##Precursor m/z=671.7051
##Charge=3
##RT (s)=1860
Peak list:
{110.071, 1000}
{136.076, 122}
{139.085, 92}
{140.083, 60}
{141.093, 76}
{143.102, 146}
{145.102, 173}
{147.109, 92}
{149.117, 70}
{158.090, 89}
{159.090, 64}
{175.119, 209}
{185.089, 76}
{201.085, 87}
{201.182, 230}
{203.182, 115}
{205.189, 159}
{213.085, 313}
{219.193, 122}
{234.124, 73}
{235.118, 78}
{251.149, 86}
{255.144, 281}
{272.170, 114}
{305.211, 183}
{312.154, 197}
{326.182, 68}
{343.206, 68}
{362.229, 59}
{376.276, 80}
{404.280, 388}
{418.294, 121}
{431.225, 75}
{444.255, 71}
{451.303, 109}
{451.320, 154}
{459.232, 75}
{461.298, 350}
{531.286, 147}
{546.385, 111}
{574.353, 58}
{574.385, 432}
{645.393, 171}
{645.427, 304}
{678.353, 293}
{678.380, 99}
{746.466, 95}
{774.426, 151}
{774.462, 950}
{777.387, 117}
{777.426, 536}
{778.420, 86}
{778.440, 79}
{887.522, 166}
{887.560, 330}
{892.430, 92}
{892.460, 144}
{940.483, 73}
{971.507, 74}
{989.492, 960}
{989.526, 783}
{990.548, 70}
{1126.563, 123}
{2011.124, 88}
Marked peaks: [(175.119, "y(1) +R"), (272.170, "y(2) +P"), (343.206, "y(3) +A"), (444.255, "y(4) +T"), (531.286, "y(5) +S"), (678.353, "y(6) +F"), (777.426, "y(7) +V"), (892.460, "y(8) +D"), (989.492, "y(9) +P"), (1126.563, "y(10) +H"), (404.280, "b(1) +[+304.2054]-V"), (461.298, "b(2) +G"), (574.385, "b(3) +L"), (645.427, "b(4) +A"), (774.462, "b(5) +E"), (887.560, "b(6) +L"), (158.090, "y(1)-NH3"), (255.144, "y(2)-NH3"), (326.182, "y(3)-NH3"), (971.507, "y(9)-H2O"), (546.385, "a(3)"), (746.466, "a(5)"), (185.089, "int PD-CO"), (201.085, "int AE"), (213.085, "int PD"), (235.118, "int HP"), (251.149, "int LH"), (312.154, "int PDV"), (110.071, "H immonium"), (305.211, "cleaved tag")]
Peptide call: [+304.2054]-VGLAELHPDVFSTAPR [very strong, 99%]
Calculated mass: 2012.0998 Da | Intensity explained: 66% | Backbone bonds with an ion: 15 of 15 | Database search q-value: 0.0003 | Source protein: Large ribosomal subunit protein uL4m (MRPL4, A0ABI7Z8E4) | Location: 83-98 | Organism: Felis catus | Precursor neutral mass: 2012.093 Da

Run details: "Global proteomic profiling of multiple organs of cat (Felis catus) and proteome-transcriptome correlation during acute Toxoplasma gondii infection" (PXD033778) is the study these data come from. Taxon: Felis catus. Experimental condition: time: 7 days post-infection. Digest: trypsin. Acquisition was done on TripleTOF 5600.